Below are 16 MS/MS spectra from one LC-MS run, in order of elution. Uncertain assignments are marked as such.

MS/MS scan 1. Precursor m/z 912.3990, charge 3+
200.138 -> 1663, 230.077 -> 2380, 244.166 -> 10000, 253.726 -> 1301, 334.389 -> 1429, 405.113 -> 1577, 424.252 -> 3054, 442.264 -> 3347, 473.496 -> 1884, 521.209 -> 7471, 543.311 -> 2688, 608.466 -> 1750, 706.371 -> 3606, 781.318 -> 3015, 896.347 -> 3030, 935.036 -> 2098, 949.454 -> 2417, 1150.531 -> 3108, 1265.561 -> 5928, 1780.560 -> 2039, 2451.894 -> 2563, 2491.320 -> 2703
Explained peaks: y2 = 244.166 | y4 = 442.264 | y5 = 543.311 | y6 = 706.371 | y8 = 949.454 | y10 = 1150.531 | y11 = 1265.561 | y4-H2O = 424.252 | b5-NH3 = 521.209 | b7-NH3 = 781.318 | b8-NH3 = 896.347 | internal DN = 230.077
Interpretation: QAHSNPYDNTDNLDNSNEYTPTPK 0.90
Modified residues: none | Species: Helicobacter pylori | Neutral mass: 2734.175 Da

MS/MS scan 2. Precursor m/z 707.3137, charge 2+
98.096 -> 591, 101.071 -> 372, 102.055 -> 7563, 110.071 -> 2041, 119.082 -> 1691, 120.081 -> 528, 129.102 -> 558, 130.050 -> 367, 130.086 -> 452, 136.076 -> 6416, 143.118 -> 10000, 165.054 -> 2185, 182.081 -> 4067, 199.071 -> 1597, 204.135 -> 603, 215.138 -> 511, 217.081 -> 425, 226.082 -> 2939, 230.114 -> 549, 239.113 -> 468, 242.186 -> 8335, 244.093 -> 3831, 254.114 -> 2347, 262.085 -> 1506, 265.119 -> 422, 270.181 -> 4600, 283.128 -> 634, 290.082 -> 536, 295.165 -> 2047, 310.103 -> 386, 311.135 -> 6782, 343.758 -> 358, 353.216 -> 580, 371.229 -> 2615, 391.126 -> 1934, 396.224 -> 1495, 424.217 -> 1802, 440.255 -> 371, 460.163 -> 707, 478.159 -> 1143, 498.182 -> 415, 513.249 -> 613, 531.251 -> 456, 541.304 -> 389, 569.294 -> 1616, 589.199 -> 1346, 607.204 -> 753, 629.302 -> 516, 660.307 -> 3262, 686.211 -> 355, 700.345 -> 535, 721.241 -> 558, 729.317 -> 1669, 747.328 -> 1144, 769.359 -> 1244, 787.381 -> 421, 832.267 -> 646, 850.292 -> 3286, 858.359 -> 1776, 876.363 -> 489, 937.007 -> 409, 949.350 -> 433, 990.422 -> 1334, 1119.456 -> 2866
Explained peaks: y1 = 182.081 | y2 = 295.165 | b2 = 270.181 | b3 = 371.229 | b4 = 531.251 | b5 = 660.307 | b6 = 747.328 | b7 = 876.363 | b8 = 990.422 | b9 = 1119.456 | b3-H2O = 353.216 | b4-H2O = 513.249 | b6-H2O = 729.317 | b7-H2O = 858.359 | a1 = 143.118 | a2 = 242.186 | internal ES-H2O = 199.071 | internal ES = 217.081 | internal EN-H2O = 226.082 | internal EN = 244.093 | internal TC(cam) = 262.085 | internal C(cam)E = 290.082 | internal TC(cam)E = 391.126 | internal ESEN = 460.163 | internal TC(cam)ES = 478.159 | imm E = 102.055 | imm Y = 136.076
Interpretation: (cam)-IVTC(cam)ESENEIY 0.70
Neutral mass: 1412.613 Da

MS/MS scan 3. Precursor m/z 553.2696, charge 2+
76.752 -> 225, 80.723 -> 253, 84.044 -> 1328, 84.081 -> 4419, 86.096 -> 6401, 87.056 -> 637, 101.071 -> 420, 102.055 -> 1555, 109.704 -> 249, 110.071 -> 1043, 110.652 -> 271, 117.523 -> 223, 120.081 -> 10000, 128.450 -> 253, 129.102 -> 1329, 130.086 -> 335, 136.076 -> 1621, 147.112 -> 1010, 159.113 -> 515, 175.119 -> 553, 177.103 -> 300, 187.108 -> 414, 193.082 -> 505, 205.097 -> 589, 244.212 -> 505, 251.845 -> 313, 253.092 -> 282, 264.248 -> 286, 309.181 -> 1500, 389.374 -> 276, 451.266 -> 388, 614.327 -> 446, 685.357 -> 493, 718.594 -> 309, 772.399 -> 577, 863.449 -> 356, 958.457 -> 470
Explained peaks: y1 = 175.119 | y3 = 451.266 | y4 = 614.327 | y5 = 685.357 | y6 = 772.399 | y8 = 958.457 | b2 = 205.097 | a2 = 177.103 | imm E-H2O = 84.044 | imm L/I = 86.096 | imm E = 102.055 | imm F = 120.081 | imm Y = 136.076
Interpretation: FGESAYLYR 0.95
Modified residues: none | Species: Helicobacter pylori | Neutral mass: 1104.525 Da

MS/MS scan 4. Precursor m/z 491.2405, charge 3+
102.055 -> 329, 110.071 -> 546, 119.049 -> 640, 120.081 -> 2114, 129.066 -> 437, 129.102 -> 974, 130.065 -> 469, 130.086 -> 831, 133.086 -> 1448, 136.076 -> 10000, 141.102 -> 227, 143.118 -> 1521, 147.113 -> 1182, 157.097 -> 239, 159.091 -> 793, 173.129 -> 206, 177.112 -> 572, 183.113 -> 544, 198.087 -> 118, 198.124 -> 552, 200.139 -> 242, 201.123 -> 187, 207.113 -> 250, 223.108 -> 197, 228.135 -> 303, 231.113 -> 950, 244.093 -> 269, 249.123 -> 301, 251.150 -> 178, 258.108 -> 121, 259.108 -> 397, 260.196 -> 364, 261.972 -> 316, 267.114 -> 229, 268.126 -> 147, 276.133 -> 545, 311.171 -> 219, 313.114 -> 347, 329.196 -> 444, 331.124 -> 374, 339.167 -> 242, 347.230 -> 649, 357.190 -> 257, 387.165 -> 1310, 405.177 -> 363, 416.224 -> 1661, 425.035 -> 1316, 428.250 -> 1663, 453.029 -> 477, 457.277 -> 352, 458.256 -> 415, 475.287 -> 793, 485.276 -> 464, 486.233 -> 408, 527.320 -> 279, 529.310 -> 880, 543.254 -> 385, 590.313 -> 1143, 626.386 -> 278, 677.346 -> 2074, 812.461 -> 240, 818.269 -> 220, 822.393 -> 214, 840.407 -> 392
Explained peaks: y1 = 147.113 | y2 = 260.196 | y3 = 347.230 | y4 = 475.287 | y5 = 590.313 | y6 = 677.346 | y7 = 840.407 | b3 = 405.177 | y1-H2O = 129.102 | y1-NH3 = 130.086 | y4-H2O = 457.277 | y4-NH3 = 458.256 | y7-H2O = 822.393 | b2-H2O = 259.108 | b3-H2O = 387.165 | b4-H2O = 486.233 | b5-H2O = 543.254 | a1 = 102.055 | a2 = 249.123 | internal GA = 129.066 | internal VG = 157.097 | internal SI-CO = 173.129 | internal SI-H2O = 183.113 | internal QV-CO = 200.139 | internal SI = 201.123 | internal QV = 228.135 | internal N(deam)Q = 244.093 | internal FQ = 276.133 | internal SN(deam)Q-H2O = 313.114 | internal SN(deam)Q = 331.124 | imm F = 120.081 | imm Y = 136.076
Interpretation: EFQVGAYSN(deam)QSIK 0.99
Modified residues: deamidation on N9 | Species: Helicobacter pylori | Neutral mass: 1470.700 Da

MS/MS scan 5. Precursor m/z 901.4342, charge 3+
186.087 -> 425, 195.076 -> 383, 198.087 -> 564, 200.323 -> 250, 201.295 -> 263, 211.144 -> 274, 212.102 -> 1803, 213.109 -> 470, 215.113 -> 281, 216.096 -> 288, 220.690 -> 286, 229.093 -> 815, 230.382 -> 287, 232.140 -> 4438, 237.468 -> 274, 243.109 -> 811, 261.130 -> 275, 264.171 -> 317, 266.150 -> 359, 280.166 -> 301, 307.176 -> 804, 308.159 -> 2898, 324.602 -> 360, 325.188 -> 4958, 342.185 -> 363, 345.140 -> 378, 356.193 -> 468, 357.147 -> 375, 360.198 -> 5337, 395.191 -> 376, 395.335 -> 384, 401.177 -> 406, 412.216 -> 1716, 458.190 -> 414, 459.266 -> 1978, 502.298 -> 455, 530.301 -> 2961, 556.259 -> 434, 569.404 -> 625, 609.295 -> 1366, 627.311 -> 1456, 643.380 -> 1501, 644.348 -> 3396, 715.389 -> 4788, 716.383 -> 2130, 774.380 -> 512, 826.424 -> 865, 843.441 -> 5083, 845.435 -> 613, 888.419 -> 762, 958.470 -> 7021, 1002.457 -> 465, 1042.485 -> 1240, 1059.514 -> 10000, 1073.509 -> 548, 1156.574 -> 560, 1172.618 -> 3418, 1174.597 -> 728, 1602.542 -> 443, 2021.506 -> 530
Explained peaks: y2 = 232.140 | y3 = 360.198 | y4 = 459.266 | y5 = 530.301 | y6 = 644.348 | y7 = 715.389 | y8 = 843.441 | y9 = 958.470 | y10 = 1059.514 | y11 = 1172.618 | b2 = 212.102 | b3 = 325.188 | b4 = 412.216 | b7 = 627.311 | b8 = 774.380 | b9 = 888.419 | b10 = 1002.457 | b11 = 1073.509 | y2-NH3 = 215.113 | y8-NH3 = 826.424 | y10-NH3 = 1042.485 | b2-NH3 = 195.076 | b3-H2O = 307.176 | b3-NH3 = 308.159 | b4-NH3 = 395.191 | b7-H2O = 609.295 | internal NA = 186.087 | internal TN-H2O = 198.087 | internal PI = 211.144 | internal TN = 216.096 | internal NN = 229.093 | internal NQ = 243.109 | internal TN(deam)Q = 345.140 | internal NQL = 356.193 | internal NNAT = 401.177
Interpretation: NPISGSAFNNATNNQLTN(deam)QANAVQGR 0.99
Modified residues: deamidation on N18 | Species: Helicobacter pylori | Neutral mass: 2701.281 Da

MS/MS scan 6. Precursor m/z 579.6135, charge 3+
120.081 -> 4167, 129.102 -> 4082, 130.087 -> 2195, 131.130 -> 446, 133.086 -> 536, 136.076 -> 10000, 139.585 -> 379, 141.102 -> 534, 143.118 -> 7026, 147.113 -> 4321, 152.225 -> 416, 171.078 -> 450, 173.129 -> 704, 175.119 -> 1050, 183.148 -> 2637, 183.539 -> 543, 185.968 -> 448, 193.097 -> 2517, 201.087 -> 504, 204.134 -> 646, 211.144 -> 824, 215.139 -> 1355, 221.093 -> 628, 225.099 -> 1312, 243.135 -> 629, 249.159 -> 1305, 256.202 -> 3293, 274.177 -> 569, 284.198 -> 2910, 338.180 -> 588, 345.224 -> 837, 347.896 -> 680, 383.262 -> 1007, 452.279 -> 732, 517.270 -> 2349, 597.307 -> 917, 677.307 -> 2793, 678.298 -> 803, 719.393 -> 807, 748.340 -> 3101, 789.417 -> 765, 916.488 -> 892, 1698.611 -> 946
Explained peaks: y1 = 175.119 | y3 = 345.224 | y5 = 517.270 | y6 = 677.307 | y7 = 748.340 | b2 = 284.198 | b3 = 383.262 | b7 = 789.417 | a1 = 143.118 | a2 = 256.202 | internal YG-CO = 193.097 | internal AE = 201.087 | internal YG = 221.093 | imm Y = 136.076
Interpretation: (cam)-LIVADYGAEAC(cam)GDAVR 0.70
Neutral mass: 1735.819 Da

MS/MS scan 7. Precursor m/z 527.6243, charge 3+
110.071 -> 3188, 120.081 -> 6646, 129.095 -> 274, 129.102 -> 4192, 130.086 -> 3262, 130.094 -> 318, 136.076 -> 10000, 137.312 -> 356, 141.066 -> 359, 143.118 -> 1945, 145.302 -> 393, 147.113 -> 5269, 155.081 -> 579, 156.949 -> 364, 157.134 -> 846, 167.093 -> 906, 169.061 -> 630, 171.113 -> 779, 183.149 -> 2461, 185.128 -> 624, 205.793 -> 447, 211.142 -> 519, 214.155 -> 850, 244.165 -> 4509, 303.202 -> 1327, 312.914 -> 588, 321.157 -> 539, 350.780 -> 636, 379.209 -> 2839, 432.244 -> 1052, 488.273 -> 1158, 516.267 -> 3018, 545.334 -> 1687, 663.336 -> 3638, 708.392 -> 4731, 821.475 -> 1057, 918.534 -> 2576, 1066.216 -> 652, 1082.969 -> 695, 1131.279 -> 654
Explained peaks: y1 = 147.113 | y3 = 303.202 | y4 = 432.244 | y5 = 545.334 | y6 = 708.392 | y7 = 821.475 | y8 = 918.534 | b2 = 185.128 | b3 = 379.209 | b4 = 516.267 | b5 = 663.336 | y1-H2O = 129.102 | y1-NH3 = 130.086 | a2 = 157.134 | a4 = 488.273 | internal PL-CO = 183.149 | internal PL = 211.142 | imm H = 110.071 | imm F = 120.081 | imm Y = 136.076
Interpretation: ALH(cam)HFPLYIEGVK 0.45; or (cam)-ALHHFPLYIEGVK 0.30
The site of the modification is ambiguous.
Neutral mass: 1579.851 Da

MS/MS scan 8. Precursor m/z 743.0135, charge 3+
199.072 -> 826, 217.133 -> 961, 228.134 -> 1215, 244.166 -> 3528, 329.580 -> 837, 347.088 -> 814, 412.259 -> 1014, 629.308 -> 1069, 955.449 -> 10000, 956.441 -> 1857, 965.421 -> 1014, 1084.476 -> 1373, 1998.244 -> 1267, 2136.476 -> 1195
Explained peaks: y2 = 244.166 | y6 = 629.308 | b2 = 228.134 | b4 = 412.259 | y17-NH3++ = 956.441
Interpretation: INALEHVN(deam)GIDFNC(cam)GC(cam)PAPK 0.50; or INALEHVNGIDFN(deam)C(cam)GC(cam)PAPK 0.05
Neutral mass: 2226.019 Da

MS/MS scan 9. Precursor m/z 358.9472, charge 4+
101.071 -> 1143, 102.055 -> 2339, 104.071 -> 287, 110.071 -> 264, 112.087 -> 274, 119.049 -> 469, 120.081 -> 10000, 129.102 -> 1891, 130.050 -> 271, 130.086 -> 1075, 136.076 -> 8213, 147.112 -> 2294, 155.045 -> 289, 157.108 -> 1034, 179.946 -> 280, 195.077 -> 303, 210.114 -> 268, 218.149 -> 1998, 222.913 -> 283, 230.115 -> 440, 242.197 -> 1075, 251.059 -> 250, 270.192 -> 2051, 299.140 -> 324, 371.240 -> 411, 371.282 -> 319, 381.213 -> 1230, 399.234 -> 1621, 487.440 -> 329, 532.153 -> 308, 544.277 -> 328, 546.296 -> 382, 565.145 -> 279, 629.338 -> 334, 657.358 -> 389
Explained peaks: y1 = 147.112 | y2 = 218.149 | y3 = 381.213 | y4 = 544.277 | y5 = 657.358 | b2 = 270.192 | b3 = 399.234 | y1-H2O = 129.102 | y1-NH3 = 130.086 | b5-H2O = 629.338 | a2 = 242.197 | a3 = 371.240 | internal TQ = 230.115 | imm Q = 101.071 | imm E = 102.055 | imm R-NH3 = 112.087 | imm F = 120.081 | imm Y = 136.076
Interpretation: RLEFTQLYYAK isolated at M+1 0.99
Modified residues: none | Species: Helicobacter pylori | Neutral mass: 1431.760 Da (M+1 peak)

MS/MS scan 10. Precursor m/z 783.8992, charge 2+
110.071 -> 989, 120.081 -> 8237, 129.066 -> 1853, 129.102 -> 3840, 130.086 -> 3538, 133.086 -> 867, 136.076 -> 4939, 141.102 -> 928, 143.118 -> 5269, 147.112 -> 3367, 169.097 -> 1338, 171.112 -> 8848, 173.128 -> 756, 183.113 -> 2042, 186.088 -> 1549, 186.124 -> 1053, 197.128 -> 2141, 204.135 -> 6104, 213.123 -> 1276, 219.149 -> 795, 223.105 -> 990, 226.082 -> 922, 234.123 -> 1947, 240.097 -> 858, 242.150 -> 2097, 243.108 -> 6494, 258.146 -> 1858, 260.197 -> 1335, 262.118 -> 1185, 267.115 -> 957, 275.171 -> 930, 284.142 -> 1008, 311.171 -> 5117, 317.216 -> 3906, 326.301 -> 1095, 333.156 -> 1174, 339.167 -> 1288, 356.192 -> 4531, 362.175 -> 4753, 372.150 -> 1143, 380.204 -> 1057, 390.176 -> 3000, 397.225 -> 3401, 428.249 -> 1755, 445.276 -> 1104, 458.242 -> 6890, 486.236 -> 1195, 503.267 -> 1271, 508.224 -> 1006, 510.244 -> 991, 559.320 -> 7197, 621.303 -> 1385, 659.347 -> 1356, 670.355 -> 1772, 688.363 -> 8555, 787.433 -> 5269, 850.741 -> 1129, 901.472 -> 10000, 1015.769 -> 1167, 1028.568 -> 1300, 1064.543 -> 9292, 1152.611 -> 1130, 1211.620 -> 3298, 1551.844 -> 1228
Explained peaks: no ion series assigned
Interpretation: no confident match
Neutral mass: 1565.784 Da

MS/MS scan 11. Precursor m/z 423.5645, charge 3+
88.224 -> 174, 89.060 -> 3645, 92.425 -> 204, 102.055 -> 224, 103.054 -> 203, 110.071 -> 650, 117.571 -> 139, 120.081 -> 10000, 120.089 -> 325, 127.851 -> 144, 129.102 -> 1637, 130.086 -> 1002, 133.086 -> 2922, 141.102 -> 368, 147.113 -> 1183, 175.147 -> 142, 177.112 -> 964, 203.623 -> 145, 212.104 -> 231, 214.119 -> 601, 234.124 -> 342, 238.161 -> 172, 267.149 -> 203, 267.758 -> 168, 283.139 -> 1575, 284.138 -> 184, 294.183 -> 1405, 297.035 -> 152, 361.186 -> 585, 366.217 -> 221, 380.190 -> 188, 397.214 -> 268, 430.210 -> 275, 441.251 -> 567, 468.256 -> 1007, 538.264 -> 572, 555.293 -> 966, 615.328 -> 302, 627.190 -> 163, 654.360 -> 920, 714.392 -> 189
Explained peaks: y1 = 147.113 | y2 = 294.183 | y3 = 441.251 | y4 = 555.293 | y5 = 654.360 | b4 = 468.256 | b5 = 615.328 | b6 = 714.392 | y1-H2O = 129.102 | y1-NH3 = 130.086 | y4-NH3 = 538.264 | b2-H2O++ = 133.086 | b3-NH3 = 380.190 | internal PN = 212.104 | internal VN = 214.119 | internal PNA = 283.139 | internal FVN = 361.186 | internal PNAF = 430.210 | imm F = 120.081
Interpretation: (cam)-KPNAFVNFFK 0.50; or K(cam)PNAFVNFFK 0.05
The site of the modification is ambiguous.
Neutral mass: 1267.672 Da

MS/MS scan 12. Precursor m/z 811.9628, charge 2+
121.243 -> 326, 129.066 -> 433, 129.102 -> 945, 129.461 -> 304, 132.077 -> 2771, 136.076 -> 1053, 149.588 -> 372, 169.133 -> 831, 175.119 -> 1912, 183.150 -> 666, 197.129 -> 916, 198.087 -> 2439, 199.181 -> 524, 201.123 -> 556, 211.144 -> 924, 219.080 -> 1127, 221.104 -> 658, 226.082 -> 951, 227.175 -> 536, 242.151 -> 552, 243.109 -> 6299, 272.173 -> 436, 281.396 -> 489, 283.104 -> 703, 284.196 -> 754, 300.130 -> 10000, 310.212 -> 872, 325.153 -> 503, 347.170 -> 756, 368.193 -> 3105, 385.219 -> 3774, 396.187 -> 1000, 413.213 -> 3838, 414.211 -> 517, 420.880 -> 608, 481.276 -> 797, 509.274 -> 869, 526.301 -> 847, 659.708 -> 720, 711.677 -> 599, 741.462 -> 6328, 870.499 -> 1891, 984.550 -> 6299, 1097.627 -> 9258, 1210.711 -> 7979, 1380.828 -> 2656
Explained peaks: y1 = 175.119 | y7 = 741.462 | y8 = 870.499 | y9 = 984.550 | y10 = 1097.627 | y11 = 1210.711 | y13 = 1380.828 | b2 = 243.109 | b3 = 300.130 | b4 = 413.213 | b5 = 526.301 | b2-NH3 = 226.082 | b3-NH3 = 283.104 | b4-NH3 = 396.187 | b5-NH3 = 509.274 | a4 = 385.219 | internal II-CO = 199.181 | internal SI = 201.123 | internal II = 227.175 | internal GII = 284.196
Interpretation: (cam)-GQGIIINEPSIVAVR 0.50
Neutral mass: 1621.911 Da

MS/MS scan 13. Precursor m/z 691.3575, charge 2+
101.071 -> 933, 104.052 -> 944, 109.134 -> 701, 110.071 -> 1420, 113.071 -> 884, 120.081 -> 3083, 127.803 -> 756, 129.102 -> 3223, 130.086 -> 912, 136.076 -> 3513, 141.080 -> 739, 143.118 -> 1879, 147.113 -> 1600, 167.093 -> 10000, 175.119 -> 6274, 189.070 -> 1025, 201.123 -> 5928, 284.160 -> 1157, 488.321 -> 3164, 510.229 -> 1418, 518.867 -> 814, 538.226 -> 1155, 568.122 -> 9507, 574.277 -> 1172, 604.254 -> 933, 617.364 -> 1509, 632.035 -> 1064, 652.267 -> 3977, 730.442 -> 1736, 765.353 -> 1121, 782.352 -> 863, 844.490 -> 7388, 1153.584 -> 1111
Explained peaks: y1 = 175.119 | y4 = 488.321 | y5 = 617.364 | y6 = 730.442 | y7 = 844.490 | y9 = 1153.584 | b4 = 538.226 | b5 = 652.267 | b6 = 765.353 | a2 = 201.123 | a4 = 510.229 | imm H = 110.071
Interpretation: DIDH(cam)NIESIIR 0.45; or (cam)-DIDHNIESIIR 0.15; or DID(cam)HNIESIIR 0.15
The site of the modification is ambiguous.
Neutral mass: 1380.700 Da

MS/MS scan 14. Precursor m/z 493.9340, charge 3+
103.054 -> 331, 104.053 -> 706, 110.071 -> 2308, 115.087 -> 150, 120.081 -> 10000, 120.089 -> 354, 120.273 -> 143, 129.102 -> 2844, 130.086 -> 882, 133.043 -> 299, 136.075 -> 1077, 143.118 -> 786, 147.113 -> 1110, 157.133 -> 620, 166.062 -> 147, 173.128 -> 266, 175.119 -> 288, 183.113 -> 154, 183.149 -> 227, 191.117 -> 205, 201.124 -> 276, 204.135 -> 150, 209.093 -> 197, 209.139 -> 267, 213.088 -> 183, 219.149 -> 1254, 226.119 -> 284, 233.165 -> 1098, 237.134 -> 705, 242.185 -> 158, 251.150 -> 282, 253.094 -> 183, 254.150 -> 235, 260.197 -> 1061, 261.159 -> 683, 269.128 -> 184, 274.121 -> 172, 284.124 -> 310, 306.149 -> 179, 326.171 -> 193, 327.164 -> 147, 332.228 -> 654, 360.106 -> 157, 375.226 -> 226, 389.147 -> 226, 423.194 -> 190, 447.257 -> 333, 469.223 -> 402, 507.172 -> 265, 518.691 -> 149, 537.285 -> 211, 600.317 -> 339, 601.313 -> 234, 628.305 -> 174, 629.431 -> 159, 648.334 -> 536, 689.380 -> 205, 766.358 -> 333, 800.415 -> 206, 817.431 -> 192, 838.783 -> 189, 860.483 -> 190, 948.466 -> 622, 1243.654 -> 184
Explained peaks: y1 = 147.113 | y2 = 332.228 | y3 = 447.257 | y5 = 689.380 | y6 = 817.431 | y7 = 948.466 | b2 = 261.159 | y1-H2O = 129.102 | y1-NH3 = 130.086 | y6-NH3 = 800.415 | y10-H2O++ = 601.313 | a2 = 233.165 | internal SI-CO = 173.128 | internal SI-H2O = 183.113 | internal SI = 201.124 | internal MQE = 389.147 | imm M = 104.053 | imm F = 120.081
Interpretation: IFASIMQEIDK(cam)K 0.75
Neutral mass: 1478.780 Da

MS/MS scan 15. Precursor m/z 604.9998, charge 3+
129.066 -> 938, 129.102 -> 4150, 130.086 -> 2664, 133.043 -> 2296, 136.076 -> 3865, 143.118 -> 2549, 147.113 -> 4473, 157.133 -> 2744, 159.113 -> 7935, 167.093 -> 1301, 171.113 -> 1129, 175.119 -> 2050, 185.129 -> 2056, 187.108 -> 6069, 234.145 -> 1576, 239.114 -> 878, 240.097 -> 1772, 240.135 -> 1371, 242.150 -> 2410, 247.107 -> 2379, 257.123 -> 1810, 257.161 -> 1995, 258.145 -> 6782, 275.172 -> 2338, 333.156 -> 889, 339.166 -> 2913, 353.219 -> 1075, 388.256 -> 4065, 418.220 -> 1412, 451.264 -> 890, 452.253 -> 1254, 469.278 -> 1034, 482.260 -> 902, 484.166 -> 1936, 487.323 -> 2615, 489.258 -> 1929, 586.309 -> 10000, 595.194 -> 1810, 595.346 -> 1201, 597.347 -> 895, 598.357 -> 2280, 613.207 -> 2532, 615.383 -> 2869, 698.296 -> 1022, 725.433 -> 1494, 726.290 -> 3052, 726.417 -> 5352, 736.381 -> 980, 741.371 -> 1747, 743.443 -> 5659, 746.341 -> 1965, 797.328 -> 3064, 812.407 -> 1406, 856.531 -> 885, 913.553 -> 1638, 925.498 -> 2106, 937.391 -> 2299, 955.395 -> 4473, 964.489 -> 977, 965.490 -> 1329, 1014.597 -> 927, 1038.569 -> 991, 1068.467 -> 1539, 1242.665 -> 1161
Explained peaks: y1 = 147.113 | y6 = 741.371 | y7 = 812.407 | y8 = 925.498 | y9 = 1038.569 | y11 = 1242.665 | b2 = 187.108 | b3 = 258.145 | y1-H2O = 129.102 | y1-NH3 = 130.086 | b3-H2O = 240.135 | b4-H2O = 353.219 | a2 = 159.113 | internal AQG = 257.123 | internal QGF = 333.156 | imm C(cam) = 133.043
Interpretation: SVALAQGFILAHPSC(cam)LK isolated at M+1 0.99
Modified residues: carbamidomethylation on C15 | Neutral mass: 1811.978 Da (M+1 peak)

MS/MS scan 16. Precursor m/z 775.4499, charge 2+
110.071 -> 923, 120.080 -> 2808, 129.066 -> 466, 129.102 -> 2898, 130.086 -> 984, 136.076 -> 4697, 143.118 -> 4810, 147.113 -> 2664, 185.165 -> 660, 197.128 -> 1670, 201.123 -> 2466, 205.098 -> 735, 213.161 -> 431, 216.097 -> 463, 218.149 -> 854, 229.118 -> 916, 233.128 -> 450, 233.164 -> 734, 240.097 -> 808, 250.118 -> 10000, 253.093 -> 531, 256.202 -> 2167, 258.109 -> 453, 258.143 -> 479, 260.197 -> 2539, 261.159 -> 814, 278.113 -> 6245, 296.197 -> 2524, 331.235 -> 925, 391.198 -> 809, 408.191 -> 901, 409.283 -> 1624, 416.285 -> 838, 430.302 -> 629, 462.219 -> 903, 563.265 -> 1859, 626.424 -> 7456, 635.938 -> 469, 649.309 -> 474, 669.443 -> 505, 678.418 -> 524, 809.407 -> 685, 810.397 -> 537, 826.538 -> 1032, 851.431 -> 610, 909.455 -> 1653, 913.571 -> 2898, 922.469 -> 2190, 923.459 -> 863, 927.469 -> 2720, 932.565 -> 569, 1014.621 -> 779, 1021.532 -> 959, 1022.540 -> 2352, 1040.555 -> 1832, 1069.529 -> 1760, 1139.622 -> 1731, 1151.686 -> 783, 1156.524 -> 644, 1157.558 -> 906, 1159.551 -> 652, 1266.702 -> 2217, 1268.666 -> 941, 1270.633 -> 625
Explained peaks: y1 = 147.113 | y2 = 260.197 | y4 = 416.285 | y10 = 1014.621 | y11 = 1151.686 | y12 = 1266.702 | b7 = 851.431 | b8 = 922.469 | b9 = 1021.532 | y1-H2O = 129.102 | y1-NH3 = 130.086 | a1 = 143.118 | a2 = 256.202 | imm H = 110.071
Interpretation: (cam)-ILDHDSIAVIGVIK 0.65
Neutral mass: 1548.885 Da

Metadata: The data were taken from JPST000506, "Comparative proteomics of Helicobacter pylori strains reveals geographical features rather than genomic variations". Sample details: organism: Helicobacter pylori. Enzymatic digestion was performed using trypsin.